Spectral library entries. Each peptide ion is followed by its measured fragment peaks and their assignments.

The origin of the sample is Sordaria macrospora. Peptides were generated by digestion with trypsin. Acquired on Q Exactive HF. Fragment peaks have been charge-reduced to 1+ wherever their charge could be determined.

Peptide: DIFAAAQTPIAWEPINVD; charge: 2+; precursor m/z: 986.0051
136.0759 / 12,
141.1022 / 5,
147.1130 / 5,
159.0919 / 12 "immonium W",
169.0976 / 10,
175.1196 / 10,
183.1136 / 5,
183.1496 / 41,
186.1241 / 45,
187.1075 / 3,
187.1446 / 7,
197.1280 / 5,
199.1808 / 5,
200.1037 / 5,
200.1395 / 4,
201.1238 / 24 "a(2)",
211.1079 / 5 "b(2)-H2O",
211.1446 / 37,
212.1026 / 5,
213.0872 / 7,
214.1194 / 50 "internal-AAA",
216.0988 / 5,
219.1135 / 9,
228.1351 / 16,
229.1185 / 31 "b(2)",
230.1151 / 6,
233.1126 / 9 "y(2)",
261.1602 / 6,
271.1415 / 6 "internal-AAQ",
282.1818 / 17 "internal-PIA",
290.1504 / 11 "internal-FAA",
297.1922 / 6,
300.1557 / 6,
301.1527 / 10 "internal-AQT",
315.2023 / 10,
325.1880 / 97 "internal-PIN",
329.1452 / 7 "y(3)-H2O",
331.1659 / 6,
347.1570 / 20 "y(3)",
361.1871 / 8 "internal-FAAA",
371.1924 / 7,
372.1866 / 9 "internal-AAQT",
376.1874 / 44 "b(3)",
383.2288 / 5 "internal-TPIA",
387.1650 / 7 "internal-AWE",
396.2629 / 20,
405.1768 / 11,
407.2278 / 10,
424.2562 / 49 "internal-PINV",
436.2185 / 9,
443.2189 / 8 "y(4)-NH3",
447.2241 / 46 "b(4)",
454.2277 / 8 "internal-EPIN",
458.2029 / 11,
468.2563 / 8,
473.2393 / 7,
476.2146 / 7,
489.2463 / 5,
490.2671 / 17 "a(5)",
518.2625 / 50 "b(5)",
535.2895 / 17,
540.2671 / 22 "y(5)-NH3",
544.2762 / 7,
553.3010 / 9,
554.3334 / 8,
557.2950 / 100 "y(5)",
561.3080 / 8,
569.3165 / 9,
571.2893 / 7 "b(6)-H2O",
589.2993 / 42 "b(6)",
597.3041 / 44 "internal-PIAWE",
680.3475 / 11,
686.3345 / 13 "y(6)",
694.3369 / 6,
698.3527 / 18,
711.3582 / 5,
717.3627 / 7 "b(7)",
739.3801 / 14,
800.4008 / 13 "b(8)-H2O",
801.3774 / 8 "b(8)-NH3",
807.4301 / 7,
808.4084 / 5,
810.4117 / 13,
818.4064 / 41 "b(8)",
826.4114 / 6,
869.4379 / 3,
872.4119 / 5 "y(7)",
897.4526 / 10 "b(9)-H2O",
921.4890 / 4,
968.4904 / 10,
996.4733 / 5,
1010.5188 / 4 "b(10)-H2O",
1020.5636 / 11,
1021.5307 / 6,
1022.4846 / 5,
1081.5507 / 8,
1099.5737 / 4 "b(11)",
1153.5713 / 9,
1396.6884 / 8 "b(13)-H2O",
1414.6953 / 8 "b(13)"
Match probability: 99%

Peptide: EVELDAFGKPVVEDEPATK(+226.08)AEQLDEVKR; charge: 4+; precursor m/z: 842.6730
233.1289 / 2,
243.1342 / 2 "internal-EL",
245.0770 / 2 "internal-ED",
261.1236 / 2,
296.1972 / 2 "internal-PVV",
300.1548 / 3 "internal-LDA",
303.2140 / 3 "y(2)",
310.1588 / 13,
312.1560 / 4,
333.1921 / 5 "internal-FGK",
340.1507 / 19 "b(3)-H2O",
358.1611 / 14 "b(3)",
389.1821 / 5,
402.2829 / 4 "y(3)",
411.1860 / 3,
425.2384 / 4 "internal-PVVE",
429.1996 / 2 "internal-ELDA",
453.2334 / 4 "b(4)-H2O",
456.2293 / 2 "internal-TK(+226.08)",
488.2516 / 2,
527.2667 / 2 "internal-ATK(+226.08)",
531.3262 / 9 "y(4)",
540.2676 / 4 "internal-PVVED",
568.2628 / 9 "b(5)-H2O",
624.3206 / 2 "internal-PATK(+226.08)",
628.3861 / 2,
639.2999 / 7 "b(6)-H2O",
646.3535 / 9 "y(5)",
648.2712 / 2,
657.3119 / 2 "b(6)",
669.3107 / 4 "internal-PVVEDE",
695.3561 / 2 "internal-PATK(+226.08)A",
759.4404 / 7 "y(6)",
761.3586 / 3,
786.3605 / 2 "b(7)-H2O",
797.3969 / 2,
804.3788 / 3 "b(7)",
808.4188 / 2,
825.3971 / 3,
836.7572 / 2,
837.4077 / 3,
848.3954 / 8,
854.4264 / 2,
870.4632 / 2 "y(7)-NH3",
872.4502 / 2,
887.4982 / 8 "y(7)",
928.1501 / 3 "y(23)^3",
947.4583 / 5,
953.4534 / 2,
1001.4977 / 2,
1016.5393 / 14 "y(8)",
1036.4473 / 3,
1041.1810 / 2,
1042.4934 / 6 "y(16)^2",
1047.2058 / 3,
1048.1959 / 3,
1058.5021 / 4,
1069.5363 / 2,
1071.5332 / 2,
1074.5175 / 4,
1076.4884 / 5,
1087.5765 / 24 "y(9)",
1167.6053 / 3 "b(11)-H2O",
1169.5573 / 2,
1175.5374 / 2,
1181.0988 / 2 "y(19)-H2O^2",
1182.5762 / 2,
1187.5667 / 4,
1238.5759 / 2,
1300.6472 / 2,
1335.6339 / 19,
1441.7484 / 14 "y(10)",
1542.7969 / 19 "y(11)",
1613.8387 / 5 "y(12)",
1684.8140 / 5,
1692.8763 / 10 "y(13)-H2O",
1710.8849 / 100 "y(13)",
1712.9097 / 2,
1821.9178 / 10 "y(14)-H2O",
1839.9240 / 10 "y(14)",
1936.9244 / 2,
1954.9565 / 15 "y(15)",
2065.9929 / 7 "y(16)-H2O",
2085.0071 / 11,
2086.9922 / 3,
2165.0623 / 2 "y(17)-H2O",
2183.0710 / 19 "y(17)",
2282.1377 / 5 "y(18)",
2361.1665 / 7 "y(19)-H2O",
2379.1946 / 63 "y(19)",
2564.2964 / 7 "y(21)",
2564.3179 / 4,
2711.3770 / 13 "y(22)",
2782.4082 / 12 "y(23)",
2879.4019 / 4,
2897.4341 / 27 "y(24)",
2992.5215 / 2 "y(25)-H2O",
3010.5200 / 15 "y(25)",
3139.5337 / 13,
3142.5405 / 3
Match probability: 90%